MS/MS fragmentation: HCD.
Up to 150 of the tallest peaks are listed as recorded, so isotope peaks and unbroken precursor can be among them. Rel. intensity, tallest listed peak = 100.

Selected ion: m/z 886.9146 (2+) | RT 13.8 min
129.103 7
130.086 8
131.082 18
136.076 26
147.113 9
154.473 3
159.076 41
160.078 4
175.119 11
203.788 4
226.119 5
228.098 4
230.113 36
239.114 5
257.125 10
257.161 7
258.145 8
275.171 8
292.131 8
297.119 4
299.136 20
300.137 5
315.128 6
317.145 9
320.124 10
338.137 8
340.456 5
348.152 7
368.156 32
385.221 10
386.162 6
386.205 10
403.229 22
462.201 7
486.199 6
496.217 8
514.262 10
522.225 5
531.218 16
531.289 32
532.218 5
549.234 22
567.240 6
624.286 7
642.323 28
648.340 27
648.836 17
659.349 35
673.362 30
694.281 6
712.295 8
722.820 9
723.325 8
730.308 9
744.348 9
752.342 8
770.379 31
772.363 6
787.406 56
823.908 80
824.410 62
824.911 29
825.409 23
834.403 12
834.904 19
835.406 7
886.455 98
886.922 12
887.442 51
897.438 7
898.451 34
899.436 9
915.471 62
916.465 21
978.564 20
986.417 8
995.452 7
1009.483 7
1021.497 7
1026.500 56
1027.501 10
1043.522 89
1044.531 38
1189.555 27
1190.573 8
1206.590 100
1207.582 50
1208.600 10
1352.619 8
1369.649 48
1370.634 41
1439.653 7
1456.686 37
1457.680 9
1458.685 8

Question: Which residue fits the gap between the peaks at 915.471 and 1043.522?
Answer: The peaks are 128.051 apart, matching glutamine (Q) with residue mass 128.059.

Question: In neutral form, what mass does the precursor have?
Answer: With 1.00728 as the proton mass, (m/z − 1.00728) × 2 = 1771.815 Da.

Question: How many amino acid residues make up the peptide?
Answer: Residues: 15.

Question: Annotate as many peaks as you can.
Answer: 129.103 [y1-H2O] | 130.086 [y1-NH3] | 131.082 [a2] | 136.076 [imm Y] | 147.113 [y1] | 159.076 [b2] | 160.078 [b2 M+1] | 230.113 [b3] | 257.125 [int(QQ)] | 257.161 [y2-H2O] | 258.145 [y2-NH3] | 275.171 [y2] | 292.131 [int(YQ)] | 299.136 [b4-H2O] | 300.137 [b4-H2O M+1] | 317.145 [b4] | 320.124 [int(SSY-H2O)] | 338.137 [int(SSY)] | 385.221 [y3-H2O] | 386.162 [b5-H2O] | 386.205 [y3-NH3] | 403.229 [y3] | 514.262 [y4-NH3] | 531.289 [y4] | 549.234 [b6-H2O] | 567.240 [b6] | 642.323 [y5-NH3] | 659.349 [y5] | 712.295 [b7-H2O] | 730.308 [b7] | 770.379 [y6-NH3] | 772.363 [y12++] | 787.406 [y6] | 834.403 [y14-H2O++] | 834.904 [y14-H2O++ M+1] | 835.406 [y14-H2O++ M+2] | 915.471 [y7] | 986.417 [b9] | 1026.500 [y8-NH3] | 1027.501 [y8-NH3 M+1] | 1043.522 [y8] | 1044.531 [y8 M+1] | 1189.555 [y9-NH3] | 1206.590 [y9] | 1352.619 [y10-NH3] | 1369.649 [y10] | 1439.653 [y11-NH3] | 1456.686 [y11] | 1457.680 [y11 M+1] | 1458.685 [y11 M+2]

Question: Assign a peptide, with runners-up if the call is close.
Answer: SAASSYYQQQQQQQK (99%)

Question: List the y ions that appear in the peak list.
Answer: y1, y2, y3, y4, y5, y6, y7, y8, y9, y10, y11 and y12.

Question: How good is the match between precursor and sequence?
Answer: The calculated m/z comes out at 886.9135, for an error of +1.2 ppm.

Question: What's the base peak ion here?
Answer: You are looking at y9 at m/z 1206.590, which corresponds to the last 9 residues (YQQQQQQQK), charge 1+.